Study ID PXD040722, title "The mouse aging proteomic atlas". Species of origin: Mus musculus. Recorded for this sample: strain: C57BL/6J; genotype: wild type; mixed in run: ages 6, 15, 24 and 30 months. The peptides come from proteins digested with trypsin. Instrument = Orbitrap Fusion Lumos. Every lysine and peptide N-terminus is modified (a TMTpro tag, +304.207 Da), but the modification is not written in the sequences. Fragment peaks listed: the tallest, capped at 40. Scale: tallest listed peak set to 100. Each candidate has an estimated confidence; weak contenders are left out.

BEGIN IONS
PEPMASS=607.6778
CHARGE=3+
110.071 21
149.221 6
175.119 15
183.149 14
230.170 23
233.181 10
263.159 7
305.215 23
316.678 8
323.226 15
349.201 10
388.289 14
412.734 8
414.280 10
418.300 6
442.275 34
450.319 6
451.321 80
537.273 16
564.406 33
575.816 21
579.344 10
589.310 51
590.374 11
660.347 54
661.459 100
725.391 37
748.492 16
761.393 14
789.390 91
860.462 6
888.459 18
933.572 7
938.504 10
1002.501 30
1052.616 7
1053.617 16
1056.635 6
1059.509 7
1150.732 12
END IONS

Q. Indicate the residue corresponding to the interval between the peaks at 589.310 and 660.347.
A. For a gap of 71.037, the match is alanine (A), with residue mass 71.037.

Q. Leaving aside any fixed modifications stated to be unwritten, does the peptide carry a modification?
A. Yes (oxidation on M2).

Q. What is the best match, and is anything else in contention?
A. HM(+15.99)AEVNASPLK
Confidence in the match: 99%

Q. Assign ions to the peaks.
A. {"immonium H": 110.071, "tag ion": 305.215, "a1": 414.280, "b1": 442.275, "y1": 451.321, "b7++": 537.273, "y2": 564.406, "b2": 589.310, "b3": 660.347, "y3": 661.459, "b4-CH4SO": 725.391, "y4": 748.492, "a4": 761.393, "b4": 789.390, "a5": 860.462, "b5": 888.459, "y6": 933.572, "b6-CH4SO": 938.504, "b6": 1002.501}

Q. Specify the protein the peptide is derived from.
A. Mitofusin-2 (Mfn2, Q80U63), residues 20 to 30.